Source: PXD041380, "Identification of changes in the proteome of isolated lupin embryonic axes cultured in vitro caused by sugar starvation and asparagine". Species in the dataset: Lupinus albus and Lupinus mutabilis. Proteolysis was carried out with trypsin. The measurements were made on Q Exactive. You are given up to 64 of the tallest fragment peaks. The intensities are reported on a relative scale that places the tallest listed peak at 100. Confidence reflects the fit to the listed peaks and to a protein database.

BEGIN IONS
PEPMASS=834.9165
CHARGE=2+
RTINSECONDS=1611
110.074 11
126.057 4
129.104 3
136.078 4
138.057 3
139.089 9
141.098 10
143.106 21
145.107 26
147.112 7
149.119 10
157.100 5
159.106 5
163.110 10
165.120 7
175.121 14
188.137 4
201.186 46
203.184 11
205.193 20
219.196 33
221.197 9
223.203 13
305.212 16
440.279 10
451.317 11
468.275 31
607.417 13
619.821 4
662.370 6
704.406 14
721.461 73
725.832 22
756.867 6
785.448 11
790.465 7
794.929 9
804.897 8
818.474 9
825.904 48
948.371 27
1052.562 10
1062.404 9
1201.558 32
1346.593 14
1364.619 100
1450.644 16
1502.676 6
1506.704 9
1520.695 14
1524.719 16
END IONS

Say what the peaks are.
- y1 +R, 175.121
- y2 +K(itraq8), 607.417
- y3 +N, 721.461
- y6 +SEN(deam), 1052.562
- y7 +C(mmts), 1201.558
- b1 +(itraq8)-Y, 468.275
- b5, 948.371
- y4-H2O, 818.474
- a1, 440.279
- precursor-H2O^2, 825.904
- whole tag, 305.212

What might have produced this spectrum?
- (itraq8)-YC(mmts)SEN(deam)NK(itraq8)R: 98%

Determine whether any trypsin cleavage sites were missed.
The chain stayed uncut after K7, which makes 1.

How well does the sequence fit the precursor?
Error in ppm: -2.2 (calculated m/z 834.9183).

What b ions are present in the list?
b1 and b5.